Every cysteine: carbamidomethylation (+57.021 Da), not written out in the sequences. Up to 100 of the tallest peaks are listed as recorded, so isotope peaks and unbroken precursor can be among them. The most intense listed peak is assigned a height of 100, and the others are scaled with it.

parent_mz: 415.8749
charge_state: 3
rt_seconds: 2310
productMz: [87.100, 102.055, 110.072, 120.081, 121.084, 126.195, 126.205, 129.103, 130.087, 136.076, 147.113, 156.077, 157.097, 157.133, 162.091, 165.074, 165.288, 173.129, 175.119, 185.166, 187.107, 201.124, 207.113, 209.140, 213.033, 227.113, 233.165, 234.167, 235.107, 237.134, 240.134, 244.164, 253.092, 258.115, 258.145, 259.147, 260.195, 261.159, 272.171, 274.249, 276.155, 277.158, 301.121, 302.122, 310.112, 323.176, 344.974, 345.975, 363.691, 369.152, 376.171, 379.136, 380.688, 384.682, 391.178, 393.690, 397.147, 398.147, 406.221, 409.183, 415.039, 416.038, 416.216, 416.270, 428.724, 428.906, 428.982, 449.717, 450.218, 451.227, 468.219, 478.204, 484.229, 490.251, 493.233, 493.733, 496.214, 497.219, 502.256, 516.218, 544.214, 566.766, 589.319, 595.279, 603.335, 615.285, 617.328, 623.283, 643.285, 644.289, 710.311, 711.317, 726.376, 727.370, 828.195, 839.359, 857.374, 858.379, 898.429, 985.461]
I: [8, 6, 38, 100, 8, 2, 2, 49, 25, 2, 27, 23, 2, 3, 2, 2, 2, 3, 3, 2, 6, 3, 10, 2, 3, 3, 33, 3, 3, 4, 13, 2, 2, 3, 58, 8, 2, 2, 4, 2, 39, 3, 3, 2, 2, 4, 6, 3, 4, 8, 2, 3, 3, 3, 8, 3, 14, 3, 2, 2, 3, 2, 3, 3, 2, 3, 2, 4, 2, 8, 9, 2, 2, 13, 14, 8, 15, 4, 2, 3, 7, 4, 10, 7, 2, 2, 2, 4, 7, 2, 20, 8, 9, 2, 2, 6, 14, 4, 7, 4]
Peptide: IFSGDHVVDEK
P(correct): 99%
Not ruled out: n/a
Formula: C55H84N14O19
Monoisotopic mass: 1244.6037 Da
Backbone bonds with an ion: 9 of 10
Order not shown by the fragments: G4-D5
Ions assigned: 102.055 = imm(E), 110.072 = imm(H), 120.081 = imm(F), 121.084 = imm(F) isotope, 129.103 = y1-H2O, 130.087 = y1-NH3, 147.113 = y1, 207.113 = FS-CO internal, 209.140 = HV-CO internal, 233.165 = a2, 234.167 = a2 isotope, 235.107 = FS internal, 237.134 = HV internal, 253.092 = DH internal, 258.145 = y2-H2O, 259.147 = y2-H2O isotope, 261.159 = b2, 276.155 = y2, 277.158 = y2 isotope, 310.112 = GDH internal, 363.691 = y6^2, 391.178 = y3, 397.147 = SGDH internal, 398.147 = SGDH internal isotope, 409.183 = GDHV internal, 449.717 = y8^2, 450.218 = y8^2 isotope, 451.227 = DHVV internal, 484.229 = y9-H2O^2, 490.251 = y4, 493.233 = y9^2, 493.733 = y9^2 isotope, 566.766 = y10^2, 589.319 = y5, 726.376 = y6, 898.429 = y8, 985.461 = y9

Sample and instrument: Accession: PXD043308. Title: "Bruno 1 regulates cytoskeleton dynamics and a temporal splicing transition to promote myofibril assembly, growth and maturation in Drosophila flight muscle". Derived from Drosophila melanogaster. Protein digestion was performed with trypsin. MS2 spectra: HCD, acquired on Q Exactive HF.